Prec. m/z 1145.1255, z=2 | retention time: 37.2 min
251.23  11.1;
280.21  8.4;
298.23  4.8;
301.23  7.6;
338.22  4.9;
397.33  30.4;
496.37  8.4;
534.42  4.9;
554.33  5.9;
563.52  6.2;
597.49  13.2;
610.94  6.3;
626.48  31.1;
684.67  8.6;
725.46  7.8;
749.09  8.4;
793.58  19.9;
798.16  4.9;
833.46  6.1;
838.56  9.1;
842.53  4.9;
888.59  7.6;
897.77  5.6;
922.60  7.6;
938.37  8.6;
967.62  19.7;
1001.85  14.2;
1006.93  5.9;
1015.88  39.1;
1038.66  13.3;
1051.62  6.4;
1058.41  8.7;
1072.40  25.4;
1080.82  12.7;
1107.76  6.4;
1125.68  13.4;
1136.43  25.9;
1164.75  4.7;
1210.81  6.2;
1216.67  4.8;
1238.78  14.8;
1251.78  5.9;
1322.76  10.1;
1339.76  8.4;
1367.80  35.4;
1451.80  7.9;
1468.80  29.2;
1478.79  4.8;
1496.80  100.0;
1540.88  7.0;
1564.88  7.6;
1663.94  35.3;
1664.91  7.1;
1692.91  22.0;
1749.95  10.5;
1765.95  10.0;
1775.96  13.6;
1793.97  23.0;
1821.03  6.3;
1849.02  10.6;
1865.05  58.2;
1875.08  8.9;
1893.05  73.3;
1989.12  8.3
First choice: SGRPLDVLEASLEEPVTVHLK (secure)
Modified residues: none
Molecular formula: C101H169N27O33
Error: -0.5 ppm
Bond coverage: 15 of 20
Measured neutral mass: 2288.236 Da
Ions assigned: 397.33 -> y3; 496.37 -> y4; 597.49 -> y5; 793.58 -> y7; 922.60 -> y8; 1051.62 -> y9; 1164.75 -> y10; 1251.78 -> y11; 1322.76 -> y12; 1451.80 -> y13; 1564.88 -> y14; 1663.94 -> y15; 1989.12 -> y18; 301.23 -> b3; 725.46 -> b7; 838.56 -> b8; 967.62 -> b9; 1038.66 -> b10; 1125.68 -> b11; 563.52 -> b11^2; 1238.78 -> b12; 1367.80 -> b13; 684.67 -> b13^2; 1496.80 -> b14; 749.09 -> b14^2; 1692.91 -> b16; 1793.97 -> b17; 897.77 -> b17^2; 1893.05 -> b18; 1015.88 -> b19^2; 1072.40 -> b20^2; 1107.76 -> b11-H2O; 1478.79 -> b14-H2O; 1775.96 -> b17-H2O; 888.59 -> b17-H2O^2; 1210.81 -> a12; 1339.76 -> a13; 1468.80 -> a14; 1765.95 -> a17; 1865.05 -> a18; 626.48 -> b6 or y11^2; 1875.08 -> b18-H2O or y17-NH3; 1136.43 -> precursor-H2O^2

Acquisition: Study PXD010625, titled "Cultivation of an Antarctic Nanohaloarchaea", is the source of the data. Proteolysis: trypsin. The peptides were measured on Orbitrap Fusion Lumos. Expect fragment mass errors of up to 0.5 m/z.